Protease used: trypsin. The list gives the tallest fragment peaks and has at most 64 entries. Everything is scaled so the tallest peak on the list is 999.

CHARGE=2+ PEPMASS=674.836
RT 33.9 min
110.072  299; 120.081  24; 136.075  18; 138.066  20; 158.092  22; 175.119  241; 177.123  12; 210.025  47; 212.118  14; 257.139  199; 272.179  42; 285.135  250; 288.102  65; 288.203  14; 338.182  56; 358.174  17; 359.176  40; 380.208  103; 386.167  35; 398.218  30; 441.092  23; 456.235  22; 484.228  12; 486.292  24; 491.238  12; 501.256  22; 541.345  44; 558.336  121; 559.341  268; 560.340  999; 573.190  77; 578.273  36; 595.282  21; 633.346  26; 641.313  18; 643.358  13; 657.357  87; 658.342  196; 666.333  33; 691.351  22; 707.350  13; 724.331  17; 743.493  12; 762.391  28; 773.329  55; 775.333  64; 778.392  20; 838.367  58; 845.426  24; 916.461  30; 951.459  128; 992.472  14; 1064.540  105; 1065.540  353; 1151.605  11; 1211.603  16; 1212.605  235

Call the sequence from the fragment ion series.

Precursor m/z 674.836 at 2+ works out to 1347.657 Da neutral mass.

The y ladder begins at 19.018 (water plus a proton) and is read from the C-terminus:
y1 175.119: +156.101 = R
y2 338.182: +163.063 = Y
y4 595.282: +257.100 = a gap that could be A + W, or C(+57.02) + P, or E + Q
y5 724.331: +129.049 = E
y6 838.367: +114.036 = N
y7 951.459: +113.092 = L/I
y8 1064.540: +113.081 = L/I
y9 1211.603: +147.063 = F
Last y ion to MH+: 137.06 = H

Beginning at a proton (1.007), read the b ions from the N-terminus:
b2 285.135: +284.128 = a gap that could be F + H
b3 398.218: +113.083 = L/I

Together the steps give HFLLNE[gap 257.100]YR, with each open stretch written as its mass. Mass does not tell L from I, so L stands for either.

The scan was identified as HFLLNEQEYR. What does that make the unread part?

The gap of 257.100 is QE, calculated 257.101.
Calculated mass 1347.657 Da; observed 1347.657 Da.

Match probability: 99%
Explained peaks:
ion	m/z
imm. H	110.07
imm. F	120.08
imm. Y	136.08
y1-17	158.09
y1	175.12
a2	257.14
b2	285.14
y2	338.18
b3-18	380.21
b3	398.22
y4	595.28
y5	724.33
y6	838.37
y7	951.46
y8	1064.54
y9	1211.60